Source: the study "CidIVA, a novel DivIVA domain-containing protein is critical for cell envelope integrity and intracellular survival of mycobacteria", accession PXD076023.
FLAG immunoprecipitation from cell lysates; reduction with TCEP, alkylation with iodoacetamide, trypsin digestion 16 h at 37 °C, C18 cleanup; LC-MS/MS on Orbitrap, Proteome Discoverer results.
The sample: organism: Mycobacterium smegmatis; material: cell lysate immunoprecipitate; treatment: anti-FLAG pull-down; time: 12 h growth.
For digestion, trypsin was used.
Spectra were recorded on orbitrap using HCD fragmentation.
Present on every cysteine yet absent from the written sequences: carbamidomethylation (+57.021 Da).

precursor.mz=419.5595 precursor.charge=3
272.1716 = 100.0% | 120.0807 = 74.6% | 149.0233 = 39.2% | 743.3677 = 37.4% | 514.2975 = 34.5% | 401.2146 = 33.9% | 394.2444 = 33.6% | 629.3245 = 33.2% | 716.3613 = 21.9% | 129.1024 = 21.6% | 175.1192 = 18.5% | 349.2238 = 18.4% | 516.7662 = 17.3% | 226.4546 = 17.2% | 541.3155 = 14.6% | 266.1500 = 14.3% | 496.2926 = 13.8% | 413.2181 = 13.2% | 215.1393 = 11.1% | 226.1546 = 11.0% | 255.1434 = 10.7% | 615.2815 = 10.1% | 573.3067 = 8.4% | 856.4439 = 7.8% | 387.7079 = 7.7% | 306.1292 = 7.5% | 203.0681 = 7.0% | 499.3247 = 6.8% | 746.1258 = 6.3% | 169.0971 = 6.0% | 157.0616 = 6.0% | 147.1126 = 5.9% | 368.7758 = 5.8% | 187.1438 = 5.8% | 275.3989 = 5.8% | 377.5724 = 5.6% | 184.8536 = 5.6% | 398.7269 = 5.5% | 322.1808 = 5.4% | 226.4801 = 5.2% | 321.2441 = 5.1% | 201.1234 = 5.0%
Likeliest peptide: KPPAFSDLEPR (99%)
PTMs: none | Theoretical neutral mass: 1255.6561 Da | Mass error: +0.5 ppm | Explained intensity: 66% | Bonds covered: 8 of 10 | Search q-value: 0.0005 | Measured neutral mass: 1255.657 Da | Residues whose order the peaks leave open: K1-P2, P3-A4
Fragment assignments: 272.1716 = y2, 120.0807 = imm(F), 743.3677 = b7, 514.2975 = y4, 401.2146 = y3, 394.2444 = b4, 629.3245 = y5, 716.3613 = y6, 175.1192 = y1, 541.3155 = b5, 266.1500 = internal PPA, 496.2926 = y4-H2O, 413.2181 = internal PPAF, 226.1546 = b2, 255.1434 = y2-NH3, 203.0681 = internal SD, 169.0971 = internal PA